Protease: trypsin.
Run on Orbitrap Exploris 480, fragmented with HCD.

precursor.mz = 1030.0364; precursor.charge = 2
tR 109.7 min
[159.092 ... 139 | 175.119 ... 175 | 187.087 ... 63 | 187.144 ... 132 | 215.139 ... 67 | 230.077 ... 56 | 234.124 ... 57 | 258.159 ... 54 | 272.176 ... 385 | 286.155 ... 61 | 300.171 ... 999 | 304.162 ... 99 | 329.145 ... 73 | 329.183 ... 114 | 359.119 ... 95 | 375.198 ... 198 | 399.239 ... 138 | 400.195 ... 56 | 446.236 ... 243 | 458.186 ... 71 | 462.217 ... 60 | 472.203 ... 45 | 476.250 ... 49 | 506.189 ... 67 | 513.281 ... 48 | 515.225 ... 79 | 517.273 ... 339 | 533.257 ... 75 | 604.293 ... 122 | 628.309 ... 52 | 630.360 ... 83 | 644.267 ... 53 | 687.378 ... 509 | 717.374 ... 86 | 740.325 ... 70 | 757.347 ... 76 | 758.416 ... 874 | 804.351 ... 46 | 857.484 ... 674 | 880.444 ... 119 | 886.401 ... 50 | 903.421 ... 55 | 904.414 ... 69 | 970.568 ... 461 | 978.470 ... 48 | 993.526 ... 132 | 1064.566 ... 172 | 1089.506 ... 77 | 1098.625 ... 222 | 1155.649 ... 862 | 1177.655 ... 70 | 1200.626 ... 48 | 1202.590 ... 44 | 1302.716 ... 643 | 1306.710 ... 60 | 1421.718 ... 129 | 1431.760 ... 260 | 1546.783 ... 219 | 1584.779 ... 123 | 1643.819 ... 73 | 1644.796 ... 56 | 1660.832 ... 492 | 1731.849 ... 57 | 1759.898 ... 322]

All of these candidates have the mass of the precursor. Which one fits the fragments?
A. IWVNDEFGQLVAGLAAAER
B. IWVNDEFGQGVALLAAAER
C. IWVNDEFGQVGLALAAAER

The answer is A.

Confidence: 0.99
Fragment matches: 159.092 imm W; 175.119 y1; 230.077 int(ND); 258.159 int(WV-CO); 272.176 a2; 286.155 int(WV); 300.171 b2; 304.162 y2; 329.145 int(VND); 359.119 int(NDE); 375.198 y3; 399.239 b3; 400.195 int(WVN); 446.236 y4; 458.186 int(VNDE); 506.189 int(NDEF); 513.281 b4; 515.225 int(WVND); 517.273 y5; 628.309 b5; 630.360 y6; 687.378 y7; 740.325 b6-NH3; 757.347 b6; 758.416 y8; 857.484 y9; 880.444 y17++; 886.401 b7-H2O; 904.414 b7; 970.568 y10; 1089.506 b9; 1098.625 y11; 1155.649 y12; 1202.590 b10; 1302.716 y13; 1431.760 y14; 1546.783 y15; 1660.832 y16; 1759.898 y17
Probable second peptide in the scan: TLNFYDELALYIAAGEEK, charge 2, m/z 1030.52; its peaks: 215.139 b2; 329.183 b3; 462.217 y4; 476.250 b4; 533.257 y5; 604.293 y6; 717.374 y7; 993.526 y9; 1064.566 y10; 1421.718 y13; 1584.779 y14; 1731.849 y15